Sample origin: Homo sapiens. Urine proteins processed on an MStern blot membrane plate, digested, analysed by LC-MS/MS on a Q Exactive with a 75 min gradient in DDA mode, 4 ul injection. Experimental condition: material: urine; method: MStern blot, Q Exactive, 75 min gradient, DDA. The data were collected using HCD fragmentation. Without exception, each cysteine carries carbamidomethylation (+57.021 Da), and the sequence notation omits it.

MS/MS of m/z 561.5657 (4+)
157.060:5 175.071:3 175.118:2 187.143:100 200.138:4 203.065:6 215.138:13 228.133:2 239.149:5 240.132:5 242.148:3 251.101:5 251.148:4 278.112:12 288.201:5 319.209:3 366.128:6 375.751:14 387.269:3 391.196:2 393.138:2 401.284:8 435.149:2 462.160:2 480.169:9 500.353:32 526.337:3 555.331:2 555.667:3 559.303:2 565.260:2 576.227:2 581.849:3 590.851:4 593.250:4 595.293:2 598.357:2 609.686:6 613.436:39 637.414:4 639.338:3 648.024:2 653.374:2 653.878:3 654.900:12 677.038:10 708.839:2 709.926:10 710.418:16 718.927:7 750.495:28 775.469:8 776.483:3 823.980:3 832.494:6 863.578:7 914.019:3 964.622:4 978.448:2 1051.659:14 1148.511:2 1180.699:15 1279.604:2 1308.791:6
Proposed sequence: TLSDYNIQKESTLHLVLRL, 0.99
Mods: none
Bond coverage: 16 of 18
Neutral mass: 2242.234 Da
Order not shown by the fragments: T1-L2, R18-L19
Assigned peaks: 288.201 = y2, 401.284 = y3, 500.353 = y4, 613.436 = y5, 750.495 = y6, 375.751 = y6^2+, 863.578 = y7, 964.622 = y8, 1051.659 = y9, 526.337 = y9^2+, 1180.699 = y10, 590.851 = y10^2+, 1308.791 = y11, 654.900 = y11^2+, 718.927 = y12^2+, 775.469 = y13^2+, 832.494 = y14^2+, 555.331 = y14^3+, 914.019 = y15^2+, 609.686 = y15^3+, 648.024 = y16^3+, 677.038 = y17^3+, 215.138 = b2, 1279.604 = b11, 581.849 = y10-18^2+, 709.926 = y12-18^2+, 710.418 = y12-17^2+, 823.980 = y14-17^2+, 187.143 = a2, 175.071 = internal SD-28, 200.138 = internal NI-28, 203.065 = internal SD, 228.133 = internal NI, 242.148 = internal IQ, 251.148 = internal LH, 278.112 = internal YN, 366.128 = internal SDY, 391.196 = internal YNI, 393.138 = internal DYN, 480.169 = internal SDYN, 555.667 = y14^3+ M+1